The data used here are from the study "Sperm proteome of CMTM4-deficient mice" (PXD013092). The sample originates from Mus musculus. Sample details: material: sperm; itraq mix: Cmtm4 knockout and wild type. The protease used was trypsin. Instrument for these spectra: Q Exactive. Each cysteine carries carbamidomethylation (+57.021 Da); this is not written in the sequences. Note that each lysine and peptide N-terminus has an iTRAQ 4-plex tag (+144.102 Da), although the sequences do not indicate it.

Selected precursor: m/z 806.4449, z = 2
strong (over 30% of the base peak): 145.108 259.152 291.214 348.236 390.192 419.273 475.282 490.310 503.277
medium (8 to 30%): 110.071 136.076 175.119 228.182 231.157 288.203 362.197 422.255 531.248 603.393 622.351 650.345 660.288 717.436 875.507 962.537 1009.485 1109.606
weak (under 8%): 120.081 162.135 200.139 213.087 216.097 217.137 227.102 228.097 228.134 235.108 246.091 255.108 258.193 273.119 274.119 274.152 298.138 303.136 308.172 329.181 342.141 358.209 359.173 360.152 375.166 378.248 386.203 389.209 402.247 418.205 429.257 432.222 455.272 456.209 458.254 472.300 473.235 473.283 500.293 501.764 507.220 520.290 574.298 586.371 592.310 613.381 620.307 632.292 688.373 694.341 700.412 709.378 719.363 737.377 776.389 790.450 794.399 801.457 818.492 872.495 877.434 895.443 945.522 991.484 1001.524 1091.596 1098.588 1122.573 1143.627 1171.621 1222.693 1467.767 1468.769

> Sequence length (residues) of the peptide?
13 residues long.

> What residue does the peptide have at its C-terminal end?
Lysine [K].

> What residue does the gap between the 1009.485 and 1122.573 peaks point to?
Between the peaks lies a gap of 113.088, matching leucine or isoleucine (L/I), for which the residue mass is 113.084.

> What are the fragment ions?
291.21 is y1, 348.24 is y2, 419.27 is y3, 490.31 is y4, 603.39 is y5, 717.44 is y6, 818.49 is y7, 875.51 is y8, 962.54 is y9, 1109.61 is y10, 1222.69 is y11, 259.15 is b1, 390.19 is b2, 503.28 is b3, 650.35 is b4, 737.38 is b5, 794.40 is b6, 895.44 is b7, 1009.49 is b8, 1122.57 is b9, 402.25 is y3-NH3, 472.30 is y4-H2O, 473.28 is y4-NH3, 586.37 is y5-NH3, 700.41 is y6-NH3, 801.46 is y7-NH3, 1091.60 is y10-H2O, 719.36 is b5-H2O, 776.39 is b6-H2O, 877.43 is b7-H2O, 991.48 is b8-H2O, 231.16 is a1, 362.20 is a2, 475.28 is a3, 622.35 is a4, 709.38 is a5, 200.14 is int(NI-CO), 216.10 is int(TN), 228.13 is int(NI), 235.11 is int(FS), 255.11 is int(GTN-H2O), 273.12 is int(GTN), 329.18 is int(TNI), 360.15 is int(SGTN), 386.20 is int(GTNI), 120.08 is imm(F), 145.11 is intact tag

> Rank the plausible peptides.
NMLFSGTNIAAGK
Probability correct: 0.99